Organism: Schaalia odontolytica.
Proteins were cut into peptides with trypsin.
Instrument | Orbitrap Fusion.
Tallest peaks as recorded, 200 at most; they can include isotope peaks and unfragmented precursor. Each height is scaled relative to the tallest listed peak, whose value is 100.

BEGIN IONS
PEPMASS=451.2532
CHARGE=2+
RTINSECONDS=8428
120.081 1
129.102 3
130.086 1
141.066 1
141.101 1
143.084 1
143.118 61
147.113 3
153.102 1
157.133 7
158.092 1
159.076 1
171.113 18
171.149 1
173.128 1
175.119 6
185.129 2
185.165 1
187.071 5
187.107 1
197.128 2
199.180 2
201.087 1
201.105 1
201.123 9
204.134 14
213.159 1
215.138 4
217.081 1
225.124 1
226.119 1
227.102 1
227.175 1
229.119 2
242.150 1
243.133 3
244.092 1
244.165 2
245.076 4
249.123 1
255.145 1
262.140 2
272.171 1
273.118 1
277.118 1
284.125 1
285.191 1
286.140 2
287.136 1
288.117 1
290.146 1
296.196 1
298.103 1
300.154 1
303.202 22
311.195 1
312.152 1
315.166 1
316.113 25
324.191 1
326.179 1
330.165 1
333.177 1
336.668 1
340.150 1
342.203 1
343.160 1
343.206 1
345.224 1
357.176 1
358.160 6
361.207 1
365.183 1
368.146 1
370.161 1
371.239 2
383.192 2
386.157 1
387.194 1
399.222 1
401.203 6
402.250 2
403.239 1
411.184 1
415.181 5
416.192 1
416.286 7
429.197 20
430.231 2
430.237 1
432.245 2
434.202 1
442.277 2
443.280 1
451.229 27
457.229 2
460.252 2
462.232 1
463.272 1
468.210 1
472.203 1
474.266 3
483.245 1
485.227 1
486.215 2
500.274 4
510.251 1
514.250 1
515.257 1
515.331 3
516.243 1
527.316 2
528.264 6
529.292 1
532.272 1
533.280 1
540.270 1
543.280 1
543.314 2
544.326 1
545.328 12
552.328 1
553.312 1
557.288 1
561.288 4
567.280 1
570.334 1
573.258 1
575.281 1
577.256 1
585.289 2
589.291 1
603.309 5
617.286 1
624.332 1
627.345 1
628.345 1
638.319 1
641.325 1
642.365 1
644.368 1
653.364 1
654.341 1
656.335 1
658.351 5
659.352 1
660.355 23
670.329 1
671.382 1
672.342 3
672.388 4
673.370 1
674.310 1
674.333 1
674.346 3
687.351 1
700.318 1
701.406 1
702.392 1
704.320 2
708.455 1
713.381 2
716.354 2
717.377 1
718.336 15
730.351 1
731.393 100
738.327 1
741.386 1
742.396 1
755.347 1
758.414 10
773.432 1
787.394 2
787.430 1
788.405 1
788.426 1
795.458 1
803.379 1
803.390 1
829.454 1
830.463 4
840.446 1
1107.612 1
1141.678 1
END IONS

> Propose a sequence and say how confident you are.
{"AVADEIVGK": "99%"}

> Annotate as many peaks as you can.
129.102 y1-H2O, 130.086 y1-NH3, 143.118 a2, 147.113 y1, 153.102 b2-H2O, 159.076 int AD-CO, 171.113 b2, 185.165 int IV-CO, 187.071 int AD, 187.107 y2-NH3, 204.134 y2, 213.159 int IV, 215.138 int EI-CO, 217.081 int DE-CO, 225.124 int EI-H2O, 242.150 b3, 243.133 int EI, 245.076 int DE, 285.191 y3-H2O, 286.140 int VAD, 298.103 int ADE-H2O, 303.202 y3, 316.113 int ADE, 324.191 int EIV-H2O, 340.150 int DEI-H2O, 342.203 int EIV, 343.206 int EIV 13C, 357.176 b4, 358.160 int DEI, 399.222 int EIVG, 415.181 int VADE, 416.286 y4, 429.197 int ADEI, 457.229 int DEIV, 468.210 b5-H2O, 486.215 b5, 527.316 y5-H2O, 545.328 y5, 660.355 y6, 713.381 y7-H2O, 731.393 y7, 830.463 y8

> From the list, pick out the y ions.
y1, y2, y3, y4, y5, y6, y7 and y8.

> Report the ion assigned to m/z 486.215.
The identity of the m/z 486.215 peak is b5: the first 5 residues (AVADE), charge 1+.

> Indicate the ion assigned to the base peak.
The ion observed at m/z 731.393 is y7. It represents the last 7 residues (ADEIVGK), charge 1+.